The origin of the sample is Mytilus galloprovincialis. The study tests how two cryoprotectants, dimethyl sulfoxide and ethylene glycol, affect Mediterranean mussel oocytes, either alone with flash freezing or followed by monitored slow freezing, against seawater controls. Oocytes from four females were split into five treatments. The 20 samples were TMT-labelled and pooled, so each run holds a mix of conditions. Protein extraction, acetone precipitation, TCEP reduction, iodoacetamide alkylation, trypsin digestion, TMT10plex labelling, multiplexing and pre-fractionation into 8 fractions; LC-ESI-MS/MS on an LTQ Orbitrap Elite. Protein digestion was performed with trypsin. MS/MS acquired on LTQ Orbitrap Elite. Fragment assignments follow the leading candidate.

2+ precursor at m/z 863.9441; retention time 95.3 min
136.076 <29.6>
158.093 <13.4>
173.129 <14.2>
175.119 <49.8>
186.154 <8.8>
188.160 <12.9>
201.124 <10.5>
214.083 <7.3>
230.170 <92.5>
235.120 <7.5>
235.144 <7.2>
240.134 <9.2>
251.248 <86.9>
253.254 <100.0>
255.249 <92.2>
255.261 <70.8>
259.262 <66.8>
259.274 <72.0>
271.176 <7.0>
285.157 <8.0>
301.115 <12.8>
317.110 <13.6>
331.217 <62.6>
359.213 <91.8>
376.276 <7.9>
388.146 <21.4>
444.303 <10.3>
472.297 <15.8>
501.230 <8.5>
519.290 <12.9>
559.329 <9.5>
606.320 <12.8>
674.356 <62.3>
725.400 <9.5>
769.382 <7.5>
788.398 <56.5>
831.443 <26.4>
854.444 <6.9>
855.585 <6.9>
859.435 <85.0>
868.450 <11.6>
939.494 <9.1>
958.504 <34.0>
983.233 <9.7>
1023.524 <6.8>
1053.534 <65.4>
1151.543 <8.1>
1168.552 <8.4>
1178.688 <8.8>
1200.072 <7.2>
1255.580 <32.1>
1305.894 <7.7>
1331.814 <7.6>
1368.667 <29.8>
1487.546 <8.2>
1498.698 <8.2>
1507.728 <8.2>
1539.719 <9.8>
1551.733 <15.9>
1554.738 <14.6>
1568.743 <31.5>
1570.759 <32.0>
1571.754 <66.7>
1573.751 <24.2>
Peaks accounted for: 175.119 (y1), 519.290 (y5), 606.320 (y6), 769.382 (y7), 868.450 (y8), 939.494 (y9), 1053.534 (y10), 1168.552 (y11), 1255.580 (y12), 1368.667 (y13), 359.213 (b1), 472.297 (b2), 559.329 (b3), 674.356 (b4), 788.398 (b5), 859.435 (b6), 958.504 (b7), 158.093 (y1-17), 271.176 (y2-17), 1151.543 (y11-17), 331.217 (a1), 444.303 (a2), 831.443 (a6), 173.129 (int. IS-28), 201.124 (int. IS), 285.157 (int. NAV), 301.115 (int. DNA), 317.110 (int. SDN), 388.146 (int. SDNA), 136.076 (imm(Y)), 230.170 (cleaved tag)
Candidate: (tmt)-EISDNAVYSSGSIR 99%
Modifications: a TMT 6/10/11-plex tag on the N-terminus | Monoisotopic mass: 1725.8736 Da | Precursor mass error: +0.0 ppm | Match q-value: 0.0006 | Species: Mytilus galloprovincialis